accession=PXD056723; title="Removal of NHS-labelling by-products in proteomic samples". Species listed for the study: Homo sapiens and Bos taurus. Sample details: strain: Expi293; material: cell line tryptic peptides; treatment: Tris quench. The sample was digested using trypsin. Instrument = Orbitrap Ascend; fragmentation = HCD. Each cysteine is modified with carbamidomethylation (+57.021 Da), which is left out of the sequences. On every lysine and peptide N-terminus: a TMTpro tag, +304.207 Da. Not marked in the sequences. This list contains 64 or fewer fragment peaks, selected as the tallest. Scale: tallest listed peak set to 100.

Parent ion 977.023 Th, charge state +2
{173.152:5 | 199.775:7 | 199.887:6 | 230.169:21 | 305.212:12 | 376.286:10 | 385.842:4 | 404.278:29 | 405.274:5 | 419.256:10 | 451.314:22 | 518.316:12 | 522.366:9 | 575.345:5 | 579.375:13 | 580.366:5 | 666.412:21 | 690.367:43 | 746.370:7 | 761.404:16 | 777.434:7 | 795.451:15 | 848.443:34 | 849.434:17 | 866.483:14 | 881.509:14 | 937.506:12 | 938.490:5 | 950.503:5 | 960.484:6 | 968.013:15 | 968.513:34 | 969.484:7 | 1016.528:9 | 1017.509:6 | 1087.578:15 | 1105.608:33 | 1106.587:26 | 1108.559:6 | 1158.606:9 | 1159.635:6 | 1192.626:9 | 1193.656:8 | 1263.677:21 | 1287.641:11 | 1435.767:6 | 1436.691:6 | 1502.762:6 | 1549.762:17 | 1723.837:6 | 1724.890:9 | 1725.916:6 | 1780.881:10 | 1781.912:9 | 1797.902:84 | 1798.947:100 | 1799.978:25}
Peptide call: VNGDASPAAAESGAK
Assignment confidence: confident
Modifications: only the fixed ones; Chemical formula: C70[13C]14H139N19[15N]4O29; Bond coverage: 13 of 14; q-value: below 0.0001; Protein match: Myristoylated alanine-rich C-kinase substrate (MARCKS, P29966); Organism: Homo sapiens
Fragment ions:
- intact tag, 305.212
- a1, 376.286
- b1, 404.278
- y1, 451.314
- b2, 518.316
- y2, 522.366
- b3, 575.345
- y3, 579.375
- y4, 666.412
- b4, 690.367
- b5, 761.404
- y5-H2O, 777.434
- y5, 795.451
- b6, 848.443
- y6, 866.483
- y7, 937.506
- prec-H2O++, 968.013
- prec-NH3++, 968.513
- b8, 1016.528
- b9, 1087.578
- y9, 1105.608
- b10, 1158.606
- y10, 1192.626
- y11, 1263.677
- b11, 1287.641
- b14, 1502.762
- y14, 1549.762